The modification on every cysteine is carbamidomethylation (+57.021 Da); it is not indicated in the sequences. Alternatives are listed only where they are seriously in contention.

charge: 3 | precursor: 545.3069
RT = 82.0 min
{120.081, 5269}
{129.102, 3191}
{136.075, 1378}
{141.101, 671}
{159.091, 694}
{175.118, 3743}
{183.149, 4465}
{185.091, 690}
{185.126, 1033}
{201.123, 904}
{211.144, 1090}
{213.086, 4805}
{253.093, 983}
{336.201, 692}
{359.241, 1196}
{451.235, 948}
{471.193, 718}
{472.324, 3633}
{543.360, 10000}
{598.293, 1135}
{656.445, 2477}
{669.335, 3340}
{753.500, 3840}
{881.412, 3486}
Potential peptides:
1. VVHDFAPDPLALALR (prob. 99%)
Formula: C76H120N20O20; Calculated monoisotopic mass: 1632.8988 Da; Precursor mass error: +0.1 ppm; Order taken from the database: V1-H3, P7-D8, A13-L14
Assigned peaks:
{120.081, 5269} immonium F
{129.102, 3191} ?
{136.075, 1378} ?
{141.101, 671} ?
{159.091, 694} ?
{175.118, 3743} y1
{183.149, 4465} int. PL-CO
{185.091, 690} int. PD-CO
{185.126, 1033} int. LA
{201.123, 904} ?
{211.144, 1090} int. PL
{213.086, 4805} int. PD
{253.093, 983} int. HD
{336.201, 692} b3
{359.241, 1196} y3
{451.235, 948} b4
{471.193, 718} ?
{472.324, 3633} y4
{543.360, 10000} y5
{598.293, 1135} b5
{656.445, 2477} y6
{669.335, 3340} b6
{753.500, 3840} y7
{881.412, 3486} b8

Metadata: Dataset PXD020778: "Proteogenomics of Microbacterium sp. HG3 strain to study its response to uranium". The analysed material came from Microbacterium sp. The sample: strain: HG3. Digestion enzyme: trypsin. Note that the instrument was Q Exactive HF.